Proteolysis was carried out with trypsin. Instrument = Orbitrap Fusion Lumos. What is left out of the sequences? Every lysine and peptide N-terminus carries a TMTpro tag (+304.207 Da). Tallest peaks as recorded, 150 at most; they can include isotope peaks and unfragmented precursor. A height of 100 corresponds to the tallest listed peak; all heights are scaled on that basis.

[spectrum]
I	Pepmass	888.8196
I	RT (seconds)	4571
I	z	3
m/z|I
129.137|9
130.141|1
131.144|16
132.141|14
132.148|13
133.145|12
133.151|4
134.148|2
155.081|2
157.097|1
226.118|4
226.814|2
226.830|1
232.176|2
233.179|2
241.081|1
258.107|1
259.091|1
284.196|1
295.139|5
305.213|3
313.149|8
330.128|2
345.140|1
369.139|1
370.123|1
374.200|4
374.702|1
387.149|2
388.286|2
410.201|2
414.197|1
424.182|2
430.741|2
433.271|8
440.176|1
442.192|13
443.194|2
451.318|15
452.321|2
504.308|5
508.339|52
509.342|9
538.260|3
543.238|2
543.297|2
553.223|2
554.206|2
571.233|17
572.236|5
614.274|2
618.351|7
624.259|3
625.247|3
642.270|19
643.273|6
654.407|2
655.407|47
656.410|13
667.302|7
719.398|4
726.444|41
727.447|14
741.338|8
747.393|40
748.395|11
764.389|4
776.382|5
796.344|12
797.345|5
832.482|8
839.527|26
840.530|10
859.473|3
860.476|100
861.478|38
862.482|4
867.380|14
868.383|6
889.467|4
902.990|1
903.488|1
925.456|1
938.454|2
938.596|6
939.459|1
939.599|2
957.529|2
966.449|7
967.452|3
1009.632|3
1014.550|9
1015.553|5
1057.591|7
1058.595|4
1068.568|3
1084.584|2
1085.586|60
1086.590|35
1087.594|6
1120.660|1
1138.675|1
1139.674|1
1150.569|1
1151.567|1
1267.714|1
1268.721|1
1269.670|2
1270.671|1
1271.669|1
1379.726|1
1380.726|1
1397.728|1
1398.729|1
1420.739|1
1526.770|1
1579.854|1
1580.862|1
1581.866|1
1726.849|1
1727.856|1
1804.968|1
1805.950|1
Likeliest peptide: QANELPGAPSQEEAVIAFGK
Assignment confidence: firm, 99%
Elemental formula: C106[13C]14H192N26[15N]4O37
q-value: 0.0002
Measured neutral mass: 2663.437 Da
Order not shown by the fragments: P9-S10
Ions assigned:
ion	m/z
y1	451.318
y2	508.339
y3	655.407
y4	726.444
y5	839.527
y6	938.596
y7	1009.632
y8	1138.675
y9	1267.714
y12	1579.854
y15	1804.968
y15++	902.990
b1	433.271
b2	504.308
b3	618.351
b4	747.393
b5	860.476
b6	957.529
b7	1014.550
b8	1085.586
b10	1269.670
b11	1397.728
b12	1526.770
b14	1726.849
y8-H2O	1120.660
b8-NH3	1068.568
b11-H2O	1379.726
a4	719.398
a5	832.482
a8	1057.591
int(PG)	155.081
int(PGA)	226.118
int(EE-H2O)	241.081
int(QE)	258.107
int(EE)	259.091
int(AVI)	284.196
int(PSQ-H2O)	295.139
int(PSQ)	313.149
int(EEA)	330.128
int(SQE)	345.140
int(QEE-H2O)	369.139
int(QEE)	387.149
int(PGAPS)	410.201
int(PSQE)	442.192
int(PGAPSQ)	538.260
int(PSQEE)	571.233
int(PSQEEA)	642.270
whole tag	305.213
tag reporter	129.137
tag reporter	130.141
tag reporter	131.144
tag reporter	132.141
tag reporter	132.148
tag reporter	133.145
tag reporter	133.151
tag reporter	134.148
int(PSQE) isotope	443.194
y1 isotope	452.321
y2 isotope	509.342
int(PSQEE) isotope	572.236
int(PSQEEA) isotope	643.273
y3 isotope	656.410
y4 isotope	727.447
b4 isotope	748.395
y5 isotope	840.530
b5 isotope	861.478
b5 2nd isotope	862.482
y15++ isotope	903.488
y6 isotope	939.599
b7 isotope	1015.553
a8 isotope	1058.595
b8 isotope	1086.590
b8 2nd isotope	1087.594
y8 isotope	1139.674
y9 isotope	1268.721
b10 isotope	1270.671
b10 2nd isotope	1271.669
b11-H2O isotope	1380.726
b11 isotope	1398.729
y12 isotope	1580.862
y12 2nd isotope	1581.866
b14 isotope	1727.856